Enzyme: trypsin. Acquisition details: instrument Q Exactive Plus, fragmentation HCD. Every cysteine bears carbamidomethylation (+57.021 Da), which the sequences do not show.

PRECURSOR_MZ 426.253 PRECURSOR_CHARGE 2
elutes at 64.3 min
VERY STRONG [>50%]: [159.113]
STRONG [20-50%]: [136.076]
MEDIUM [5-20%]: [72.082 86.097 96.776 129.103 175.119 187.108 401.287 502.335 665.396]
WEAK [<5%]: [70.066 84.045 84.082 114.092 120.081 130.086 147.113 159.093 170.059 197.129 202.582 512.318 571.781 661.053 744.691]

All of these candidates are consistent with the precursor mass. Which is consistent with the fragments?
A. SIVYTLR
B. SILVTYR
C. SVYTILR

Candidate C. Matches among the b and y ions: 1 for A, 1 for B and 5 for C.

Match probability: 0.95
Peak annotations: imm V 72.082; imm L/I 86.097; imm Y 136.076; a2 159.113; y1 175.119; b2 187.108; y3 401.287; y4 502.335; y5 665.396